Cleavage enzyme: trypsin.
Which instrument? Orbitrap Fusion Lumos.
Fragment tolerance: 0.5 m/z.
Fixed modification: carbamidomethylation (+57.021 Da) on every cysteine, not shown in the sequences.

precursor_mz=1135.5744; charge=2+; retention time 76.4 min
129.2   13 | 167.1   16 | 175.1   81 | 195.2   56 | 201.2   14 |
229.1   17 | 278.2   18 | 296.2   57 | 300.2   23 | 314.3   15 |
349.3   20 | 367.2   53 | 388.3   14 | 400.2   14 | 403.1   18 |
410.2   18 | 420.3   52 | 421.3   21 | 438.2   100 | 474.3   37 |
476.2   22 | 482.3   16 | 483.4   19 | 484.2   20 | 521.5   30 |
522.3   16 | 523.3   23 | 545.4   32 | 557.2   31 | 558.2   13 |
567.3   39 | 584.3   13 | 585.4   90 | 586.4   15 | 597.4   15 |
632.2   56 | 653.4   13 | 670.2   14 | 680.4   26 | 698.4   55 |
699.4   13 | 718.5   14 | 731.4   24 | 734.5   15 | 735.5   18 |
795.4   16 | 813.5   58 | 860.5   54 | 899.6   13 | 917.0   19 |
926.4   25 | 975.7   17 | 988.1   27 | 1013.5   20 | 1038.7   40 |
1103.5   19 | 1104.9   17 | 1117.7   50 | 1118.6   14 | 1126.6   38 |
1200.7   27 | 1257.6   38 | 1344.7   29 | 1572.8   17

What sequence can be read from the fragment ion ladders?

The precursor's neutral mass is 2269.134 Da, given m/z 1135.5744 and charge 2+.

y series from the C-terminal end, starting value H2O + H+ (19.018):
y1 175.1: +156.1 = R
y3 403.1: +228.0 = a gap (could be D + L/I, or E + V, or M + P, or N + N, in either order)
y4 474.3: +71.2 = A
y5 545.4: +71.1 = A
y6 632.2: +86.8 = S
y7 731.4: +99.2 = V
y8 860.5: +129.1 = E
y9 975.7: +115.2 = D
y10 1103.5: +127.8 = K/Q
y11 1200.7: +97.2 = P
y12 1257.6: +56.9 = G
y13 1344.7: +87.1 = S
y15 1572.8: +228.1 = a gap (could be D + L/I, or E + V, or M + P, or N + N, in either order)
Intact peptide (MH+) less the final y ion: 697.3 = residues left unassigned

b ions: N-terminus first, starting mass one proton (1.007):
b2 195.2: +194.2 = a gap (could be G + H, or P + P, in either order)
b3 296.2: +101.0 = T
b4 367.2: +71.0 = A
b5 438.2: +71.0 = A
b6 585.4: +147.2 = F
b7 698.4: +113.0 = L/I
b8 813.5: +115.1 = D
b9 926.4: +112.9 = L/I
b10 1013.5: +87.1 = S

Together the steps give <194.2>TAAFLDLSGP(K/Q)DEVSAA<228.0>R, with each open stretch written as its mass. L is written for L/I.

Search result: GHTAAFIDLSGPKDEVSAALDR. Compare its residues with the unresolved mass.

194.2 Da is GH, whose residues add up to 194.080.
228.0 Da is LD, whose residues add up to 228.111.
Total: 2269.134 Da calculated, 2269.134 Da from the precursor.

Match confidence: near certain, 99%
Matched peaks: y1+ (175.1); y3+ (403.1); y4+ (474.3); y5+ (545.4); y6+ (632.2); y7+ (731.4); y8+ (860.5); y9+ (975.7); y10+ (1103.5); y11+ (1200.7); y12+ (1257.6); y13+ (1344.7); y15+ (1572.8); y17++ (917.0); y19++ (988.1); y20++ (1038.7); b2+ (195.2); b3+ (296.2); b4+ (367.2); b5+ (438.2); b6+ (585.4); b7+ (698.4); b8+ (813.5); b9+ (926.4); b10+ (1013.5); b12++ (584.3); b3-H2O+ (278.2); b4-H2O+ (349.3); b5-H2O+ (420.3); b6-H2O+ (567.3); b7-H2O+ (680.4); b8-H2O+ (795.4); a2+ (167.1); a5+ (410.2); prec-H2O++ (1126.6); b6+ M+1 (586.4); b7+ M+1 (699.4)